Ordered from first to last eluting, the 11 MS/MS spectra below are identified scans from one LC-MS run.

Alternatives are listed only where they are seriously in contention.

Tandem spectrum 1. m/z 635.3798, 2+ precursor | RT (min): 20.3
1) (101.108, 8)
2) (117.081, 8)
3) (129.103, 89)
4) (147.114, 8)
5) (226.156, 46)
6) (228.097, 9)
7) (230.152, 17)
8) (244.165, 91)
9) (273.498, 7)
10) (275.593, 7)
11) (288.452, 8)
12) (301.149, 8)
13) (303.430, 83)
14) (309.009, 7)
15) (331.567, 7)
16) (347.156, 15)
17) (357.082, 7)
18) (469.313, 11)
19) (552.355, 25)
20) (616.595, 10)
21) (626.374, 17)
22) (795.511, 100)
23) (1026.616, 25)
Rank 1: SSATKPKTPKPK (fairly confident)
Mods: none
Measured neutral mass: 1268.745 Da
Order not shown by the fragments: S1-T4, P6-T8, P9-K10
Peak identities:
  147.114 y1
  244.165 y2
  469.313 y4
  795.511 y7
  347.156 b4
  129.103 y1-H2O
  226.156 y2-H2O
  552.355 y5-H2O
  228.097 b3-H2O
  626.374 p-H2O 2+
  230.152 TK internal
  101.108 immonium K

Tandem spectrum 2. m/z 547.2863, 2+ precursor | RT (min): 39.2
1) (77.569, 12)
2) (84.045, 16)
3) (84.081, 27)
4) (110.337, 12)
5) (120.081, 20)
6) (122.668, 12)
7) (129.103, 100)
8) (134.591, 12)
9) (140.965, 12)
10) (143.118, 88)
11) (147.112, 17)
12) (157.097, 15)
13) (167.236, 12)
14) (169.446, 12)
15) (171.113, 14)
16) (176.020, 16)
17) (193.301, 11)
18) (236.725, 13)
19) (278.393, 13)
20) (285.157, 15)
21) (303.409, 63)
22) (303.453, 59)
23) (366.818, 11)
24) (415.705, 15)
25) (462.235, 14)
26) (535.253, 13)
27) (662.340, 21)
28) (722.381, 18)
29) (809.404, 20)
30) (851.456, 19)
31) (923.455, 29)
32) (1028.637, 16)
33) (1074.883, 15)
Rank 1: AVNFKDASGGK (fairly confident)
Mods: none
Protein's organism: Drosophila virilis
Measured neutral mass: 1092.558 Da
Order not shown by the fragments: A1-V2, K5-G10
Peak identities:
  147.112 y1
  662.340 y7
  809.404 y8
  923.455 y9
  462.235 y9 2+
  171.113 b2
  285.157 b3
  129.103 y1-H2O
  143.118 a2
  84.081 immonium K-NH3
  120.081 immonium F

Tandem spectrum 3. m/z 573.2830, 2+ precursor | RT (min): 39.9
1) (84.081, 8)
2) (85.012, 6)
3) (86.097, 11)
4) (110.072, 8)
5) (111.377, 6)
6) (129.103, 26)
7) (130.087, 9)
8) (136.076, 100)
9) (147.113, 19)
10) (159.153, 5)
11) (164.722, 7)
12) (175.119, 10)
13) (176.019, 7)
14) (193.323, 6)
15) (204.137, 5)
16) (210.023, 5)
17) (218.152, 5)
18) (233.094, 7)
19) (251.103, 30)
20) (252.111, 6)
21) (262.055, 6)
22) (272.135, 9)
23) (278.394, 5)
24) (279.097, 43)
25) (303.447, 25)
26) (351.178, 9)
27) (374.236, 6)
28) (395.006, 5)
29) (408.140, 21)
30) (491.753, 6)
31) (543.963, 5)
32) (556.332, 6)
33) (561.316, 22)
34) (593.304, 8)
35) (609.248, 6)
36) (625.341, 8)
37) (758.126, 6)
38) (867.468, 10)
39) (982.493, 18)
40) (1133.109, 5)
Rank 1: YDEINHVQK (confident)
Mods: none
Protein's organism: Drosophila virilis
Measured neutral mass: 1144.551 Da
Order not shown by the fragments: N5-H6, V7-Q8
Peak identities:
  147.113 y1
  374.236 y3
  625.341 y5
  867.468 y7
  982.493 y8
  491.753 y8 2+
  279.097 b2
  408.140 b3
  129.103 y1-H2O
  130.087 y1-NH3
  251.103 a2
  252.111 NH internal
  351.178 NHV internal
  84.081 immonium K-NH3
  86.097 immonium L/I
  110.072 immonium H
  136.076 immonium Y

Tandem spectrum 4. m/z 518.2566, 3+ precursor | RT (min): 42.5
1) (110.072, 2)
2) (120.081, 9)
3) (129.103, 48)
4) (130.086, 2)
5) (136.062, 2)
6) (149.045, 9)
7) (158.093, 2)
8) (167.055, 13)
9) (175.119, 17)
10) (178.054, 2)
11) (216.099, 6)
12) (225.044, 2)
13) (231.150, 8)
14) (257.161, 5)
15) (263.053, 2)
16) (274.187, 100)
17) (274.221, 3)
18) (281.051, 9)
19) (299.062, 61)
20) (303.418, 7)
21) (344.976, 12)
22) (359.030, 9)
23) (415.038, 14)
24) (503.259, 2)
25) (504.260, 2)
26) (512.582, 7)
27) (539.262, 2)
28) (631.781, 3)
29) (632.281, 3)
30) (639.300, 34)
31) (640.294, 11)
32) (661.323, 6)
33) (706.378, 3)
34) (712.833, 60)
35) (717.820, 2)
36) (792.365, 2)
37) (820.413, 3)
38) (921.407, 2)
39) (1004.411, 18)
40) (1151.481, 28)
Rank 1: KFAEREMGTNDVR (confident)
Mods: none
Protein's organism: Drosophila virilis
Measured neutral mass: 1551.748 Da
Order not shown by the fragments: A3-E4, G8-T9, N10-D11
Peak identities:
  175.119 y1
  274.187 y2
  503.259 y4
  661.323 y6
  792.365 y7
  921.407 y8
  539.262 y9 2+
  639.300 y11 2+
  712.833 y12 2+
  640.294 b11 2+
  158.093 y1-NH3
  257.161 y2-NH3
  631.781 b11-NH3 2+
  512.582 p-NH3 3+
  216.099 TN internal
  504.260 FAER internal
  120.081 immonium F
  632.281 b11-NH3 2+ iso1

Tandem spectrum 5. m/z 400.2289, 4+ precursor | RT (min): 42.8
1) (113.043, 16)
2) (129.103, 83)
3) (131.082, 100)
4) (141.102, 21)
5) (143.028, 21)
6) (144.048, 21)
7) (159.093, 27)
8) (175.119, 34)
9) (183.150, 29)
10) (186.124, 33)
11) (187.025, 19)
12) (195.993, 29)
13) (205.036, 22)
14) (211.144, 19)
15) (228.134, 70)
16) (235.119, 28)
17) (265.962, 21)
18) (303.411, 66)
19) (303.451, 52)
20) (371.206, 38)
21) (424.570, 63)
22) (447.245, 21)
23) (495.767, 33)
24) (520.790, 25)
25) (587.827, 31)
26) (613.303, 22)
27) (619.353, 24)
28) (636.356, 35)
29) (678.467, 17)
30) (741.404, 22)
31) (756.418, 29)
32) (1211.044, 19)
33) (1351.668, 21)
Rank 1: INVPLAPHHSKTQR (confident)
Mods: none
Protein's organism: Drosophila virilis
Measured neutral mass: 1596.886 Da
Order not shown by the fragments: I1-N2, L5-A6, S10-Q13
Peak identities:
  175.119 y1
  619.353 y5
  756.418 y6
  447.245 y7 2+
  495.767 y8 2+
  587.827 y10 2+
  636.356 y11 2+
  424.570 y11 3+
  228.134 b2

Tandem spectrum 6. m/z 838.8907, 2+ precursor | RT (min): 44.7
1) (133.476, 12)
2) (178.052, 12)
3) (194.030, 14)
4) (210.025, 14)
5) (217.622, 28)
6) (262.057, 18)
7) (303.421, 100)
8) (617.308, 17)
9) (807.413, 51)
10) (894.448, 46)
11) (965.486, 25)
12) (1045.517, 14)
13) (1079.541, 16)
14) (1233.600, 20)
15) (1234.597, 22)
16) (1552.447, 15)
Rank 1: NTGGGGPGNASGGYINQR (fairly confident)
Mods: none
Protein's organism: Drosophila virilis
Measured neutral mass: 1675.767 Da
Order not shown by the fragments: N1-G6, P7-G8, G12-R18
Peak identities:
  807.413 y7
  894.448 y8
  965.486 y9
  1079.541 y10
  1233.600 y12
  617.308 y12 2+
  1234.597 y12 iso1

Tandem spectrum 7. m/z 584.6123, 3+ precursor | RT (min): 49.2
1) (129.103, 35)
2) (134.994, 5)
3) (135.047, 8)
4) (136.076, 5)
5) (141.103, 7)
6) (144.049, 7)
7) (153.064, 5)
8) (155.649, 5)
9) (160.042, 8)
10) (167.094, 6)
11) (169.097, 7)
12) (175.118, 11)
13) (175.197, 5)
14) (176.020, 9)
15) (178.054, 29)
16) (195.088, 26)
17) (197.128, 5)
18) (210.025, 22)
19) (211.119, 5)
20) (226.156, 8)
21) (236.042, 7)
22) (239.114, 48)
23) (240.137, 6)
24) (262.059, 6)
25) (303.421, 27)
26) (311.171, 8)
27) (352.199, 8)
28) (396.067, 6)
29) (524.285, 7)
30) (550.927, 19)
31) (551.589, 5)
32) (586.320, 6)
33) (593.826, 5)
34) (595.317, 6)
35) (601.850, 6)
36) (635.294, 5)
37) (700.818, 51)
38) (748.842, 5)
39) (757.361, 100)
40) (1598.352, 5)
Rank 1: THLMMREGIEESYR (fairly confident)
Mods: none
Protein's organism: Drosophila virilis
Measured neutral mass: 1750.815 Da
Order not shown by the fragments: M5-Y13
Peak identities:
  175.118 y1
  635.294 y10 2+
  700.818 y11 2+
  757.361 y12 2+
  550.927 y13 3+
  239.114 b2
  352.199 b3
  748.842 y12-NH3 2+
  211.119 a2
  136.076 immonium Y

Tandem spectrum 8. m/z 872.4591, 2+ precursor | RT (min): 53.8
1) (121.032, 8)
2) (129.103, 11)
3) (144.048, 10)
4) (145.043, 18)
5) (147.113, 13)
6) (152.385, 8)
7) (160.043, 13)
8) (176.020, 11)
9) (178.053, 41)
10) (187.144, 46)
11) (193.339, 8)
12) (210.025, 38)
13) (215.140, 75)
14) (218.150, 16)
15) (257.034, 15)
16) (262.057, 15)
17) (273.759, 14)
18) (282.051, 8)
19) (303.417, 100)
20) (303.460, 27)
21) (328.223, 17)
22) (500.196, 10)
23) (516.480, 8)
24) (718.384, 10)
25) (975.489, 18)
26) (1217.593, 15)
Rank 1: TLLAQNQEQMQQIAK (confident)
Mods: none
Protein's organism: Drosophila virilis
Measured neutral mass: 1742.904 Da
Order not shown by the fragments: T1-L2, A4-Q5, N6-Q7, E8-Q9, M10-I13
Peak identities:
  147.113 y1
  218.150 y2
  718.384 y6
  975.489 y8
  1217.593 y10
  215.140 b2
  328.223 b3
  129.103 y1-H2O
  187.144 a2

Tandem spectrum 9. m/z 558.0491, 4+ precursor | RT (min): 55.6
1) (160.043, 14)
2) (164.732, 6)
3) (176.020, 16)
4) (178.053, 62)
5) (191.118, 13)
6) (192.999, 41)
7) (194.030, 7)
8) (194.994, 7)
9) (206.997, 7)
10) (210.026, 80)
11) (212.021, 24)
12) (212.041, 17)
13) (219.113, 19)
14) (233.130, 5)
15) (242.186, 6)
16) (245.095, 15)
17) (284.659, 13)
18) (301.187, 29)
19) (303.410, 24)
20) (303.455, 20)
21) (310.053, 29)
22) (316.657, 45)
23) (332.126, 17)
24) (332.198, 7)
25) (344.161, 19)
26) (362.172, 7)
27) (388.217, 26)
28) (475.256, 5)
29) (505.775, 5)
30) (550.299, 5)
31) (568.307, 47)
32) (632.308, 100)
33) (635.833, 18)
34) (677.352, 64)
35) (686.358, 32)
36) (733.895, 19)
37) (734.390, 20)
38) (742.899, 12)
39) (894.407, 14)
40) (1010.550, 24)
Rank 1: FAIKPQSTHPYTLIPM(ox)SPGK (fairly confident)
Mods: oxidation on M16
Protein's organism: Drosophila virilis
Measured neutral mass: 2228.167 Da
Order not shown by the fragments: F1-A2, K4-H9, P10-Y11, P15-M16, P18-K20
Peak identities:
  301.187 y3
  388.217 y4
  632.308 y6
  316.657 y6 2+
  219.113 b2
  332.198 b3
  1010.550 b9
  505.775 b9 2+
  635.833 b11 2+
  686.358 b12 2+
  742.899 b13 2+
  568.307 y6-CH4SO
  284.659 y6-CH4SO 2+
  677.352 b12-H2O 2+
  733.895 b13-H2O 2+
  734.390 b13-NH3 2+
  191.118 a2
  242.186 IK internal
  245.095 PM(ox) internal
  332.126 PM(ox)S internal
  344.161 PYT-H2O internal
  362.172 PYT internal
  475.256 PYTL internal

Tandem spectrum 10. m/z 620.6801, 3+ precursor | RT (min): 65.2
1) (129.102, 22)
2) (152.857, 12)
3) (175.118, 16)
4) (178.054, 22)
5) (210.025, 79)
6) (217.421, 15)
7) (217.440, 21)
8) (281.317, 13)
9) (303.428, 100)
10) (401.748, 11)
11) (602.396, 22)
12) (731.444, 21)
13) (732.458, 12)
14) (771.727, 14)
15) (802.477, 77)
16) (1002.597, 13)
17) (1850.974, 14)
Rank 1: VGDVKDPFSIAESVLKR (fairly confident)
Mods: none
Protein's organism: Drosophila virilis
Measured neutral mass: 1859.018 Da
Order not shown by the fragments: V1-F8, S9-I10, S13-K16
Peak identities:
  175.118 y1
  602.396 y5
  731.444 y6
  802.477 y7
  401.748 y7 2+
  1002.597 y9
  129.102 a2

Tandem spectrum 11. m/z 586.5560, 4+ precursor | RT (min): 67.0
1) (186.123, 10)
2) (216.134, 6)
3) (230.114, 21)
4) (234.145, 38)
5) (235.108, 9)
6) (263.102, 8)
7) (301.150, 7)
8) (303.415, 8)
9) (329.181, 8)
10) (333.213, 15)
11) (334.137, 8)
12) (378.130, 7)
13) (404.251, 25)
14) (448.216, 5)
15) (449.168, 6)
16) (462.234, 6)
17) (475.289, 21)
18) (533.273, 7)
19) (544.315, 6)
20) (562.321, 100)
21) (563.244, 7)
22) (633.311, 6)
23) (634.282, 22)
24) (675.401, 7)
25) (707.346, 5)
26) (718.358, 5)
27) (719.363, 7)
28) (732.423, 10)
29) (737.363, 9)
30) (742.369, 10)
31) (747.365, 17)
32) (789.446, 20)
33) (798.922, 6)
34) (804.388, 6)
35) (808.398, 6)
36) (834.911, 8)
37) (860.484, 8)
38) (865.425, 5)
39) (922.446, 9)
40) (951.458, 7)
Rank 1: GKDFDAIGFAKDFAAGGISAAVSK (confident)
Mods: none
Protein's organism: Drosophila virilis
Measured neutral mass: 2342.195 Da
Order not shown by the fragments: G1-K2, A10-D12, F13-A14, S23-K24
Peak identities:
  234.145 y2
  333.213 y3
  404.251 y4
  475.289 y5
  562.321 y6
  675.401 y7
  732.423 y8
  789.446 y9
  860.484 y10
  798.922 y17 2+
  186.123 b2
  301.150 b3
  448.216 b4
  563.244 b5
  634.282 b6
  747.365 b7
  804.388 b8
  951.458 b9
  633.311 b12 2+
  742.369 b14 2+
  834.911 b17 2+
  216.134 y2-H2O
  544.315 y6-H2O
  230.114 SAA internal
  235.108 DF-CO internal
  263.102 DF internal
  329.181 GISA internal
  334.137 FDA internal
  378.130 DFD internal
  449.168 DFDA internal
  462.234 FAKD internal

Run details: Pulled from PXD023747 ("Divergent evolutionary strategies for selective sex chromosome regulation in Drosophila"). Organism(s): Drosophila virilis. Recorded for this sample: treatment: FLAG pull-down of MSL2vir-FLAG; extract: anti-FLAG affinity purification, on-bead tryptic digest. The protease here was trypsin. Acquired on Q Exactive HF with HCD.